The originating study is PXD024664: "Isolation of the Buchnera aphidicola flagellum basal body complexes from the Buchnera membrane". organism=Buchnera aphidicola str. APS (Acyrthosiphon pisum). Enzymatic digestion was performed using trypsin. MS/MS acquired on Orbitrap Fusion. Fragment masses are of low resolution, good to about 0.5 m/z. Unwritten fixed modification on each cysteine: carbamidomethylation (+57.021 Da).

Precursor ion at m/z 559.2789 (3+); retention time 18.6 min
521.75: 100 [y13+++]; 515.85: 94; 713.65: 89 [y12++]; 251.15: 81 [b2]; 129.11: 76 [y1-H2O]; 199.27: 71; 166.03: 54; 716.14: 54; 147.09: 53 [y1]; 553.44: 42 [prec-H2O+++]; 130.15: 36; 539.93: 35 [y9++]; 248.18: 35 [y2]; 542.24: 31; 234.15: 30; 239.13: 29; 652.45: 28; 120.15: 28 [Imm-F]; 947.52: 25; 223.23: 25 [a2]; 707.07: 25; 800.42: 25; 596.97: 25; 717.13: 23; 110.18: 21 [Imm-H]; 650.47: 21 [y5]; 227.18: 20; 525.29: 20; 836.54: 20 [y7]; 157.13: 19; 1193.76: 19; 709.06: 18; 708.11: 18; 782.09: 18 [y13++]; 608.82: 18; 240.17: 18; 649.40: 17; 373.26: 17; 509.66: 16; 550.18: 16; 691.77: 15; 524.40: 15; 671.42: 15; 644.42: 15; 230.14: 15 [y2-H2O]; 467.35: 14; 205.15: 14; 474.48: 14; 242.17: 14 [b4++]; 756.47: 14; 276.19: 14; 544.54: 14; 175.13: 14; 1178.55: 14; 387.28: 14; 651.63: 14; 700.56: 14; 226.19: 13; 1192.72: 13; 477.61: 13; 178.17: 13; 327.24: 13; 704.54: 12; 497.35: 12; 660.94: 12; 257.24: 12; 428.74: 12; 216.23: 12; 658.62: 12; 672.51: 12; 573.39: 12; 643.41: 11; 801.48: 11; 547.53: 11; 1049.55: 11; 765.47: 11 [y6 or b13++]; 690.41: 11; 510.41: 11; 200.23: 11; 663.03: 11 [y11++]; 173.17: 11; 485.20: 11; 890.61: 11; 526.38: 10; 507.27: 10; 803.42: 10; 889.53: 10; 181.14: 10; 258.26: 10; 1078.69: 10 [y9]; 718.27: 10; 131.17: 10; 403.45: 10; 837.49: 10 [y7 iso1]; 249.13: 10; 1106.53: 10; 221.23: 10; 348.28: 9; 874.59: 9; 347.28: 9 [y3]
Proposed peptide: IHTMDNQADRFVTK, 99%
Modifications: none
Elemental formula: C71H114N22O23S
Theoretical neutral mass: 1674.8148 Da
Share of listed intensity explained: 34%
Protein: Protein HflC (hflC, P57630)